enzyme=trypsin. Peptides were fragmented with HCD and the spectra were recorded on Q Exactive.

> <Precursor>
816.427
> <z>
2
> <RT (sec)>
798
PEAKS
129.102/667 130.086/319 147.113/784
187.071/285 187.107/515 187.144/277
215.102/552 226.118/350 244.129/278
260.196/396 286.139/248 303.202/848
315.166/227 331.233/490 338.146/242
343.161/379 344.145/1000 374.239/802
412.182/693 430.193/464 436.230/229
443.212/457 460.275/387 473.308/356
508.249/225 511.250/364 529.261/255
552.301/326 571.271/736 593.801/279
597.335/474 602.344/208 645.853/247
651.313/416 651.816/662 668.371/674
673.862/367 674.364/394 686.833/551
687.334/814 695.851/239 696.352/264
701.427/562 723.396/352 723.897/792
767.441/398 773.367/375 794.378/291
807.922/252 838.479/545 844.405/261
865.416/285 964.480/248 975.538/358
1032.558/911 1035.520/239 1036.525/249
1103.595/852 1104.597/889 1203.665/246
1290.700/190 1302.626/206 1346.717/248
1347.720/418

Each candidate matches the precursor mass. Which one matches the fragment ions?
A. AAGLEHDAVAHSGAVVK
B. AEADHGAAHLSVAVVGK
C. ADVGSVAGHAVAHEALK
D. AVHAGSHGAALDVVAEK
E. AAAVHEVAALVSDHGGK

Selected: C, ADVGSVAGHAVAHEALK. Compare the matched b and y ions: 2 for A, 3 for B, 26 for C, 3 for D and 1 for E.

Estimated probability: 99%
Identified fragments: y(1)-H2O 129.102 | y(1)-NH3 130.086 | y(1) 147.113 | b(2) 187.071 | int SV 187.107 | int DV 215.102 | int VGS-H2O 226.118 | int VGS 244.129 | y(2) 260.196 | b(3) 286.139 | a(4) 315.166 | y(3) 331.233 | int AHE 338.146 | b(4) 343.161 | b(5)-H2O 412.182 | b(5) 430.193 | y(4) 460.275 | b(6)-H2O 511.250 | b(6) 529.261 | y(11)²⁺ 552.301 | y(5) 597.335 | b(14)²⁺ 651.313 | b(14)²⁺ M+1 651.816 | y(6) 668.371 | y(14)²⁺ 673.862 | y(14)²⁺ M+1 674.364 | b(15)²⁺ 686.833 | b(15)²⁺ M+1 687.334 | y(15)²⁺ 723.396 | y(7) 767.441 | b(9) 794.378 | prec-NH3²⁺ 807.922 | y(8) 838.479 | b(10) 865.416 | b(11) 964.480 | y(9) 975.538 | y(10) 1032.558 | b(12) 1035.520 | b(12) M+1 1036.525 | y(11) 1103.595 | y(11) M+1 1104.597 | y(14) 1346.717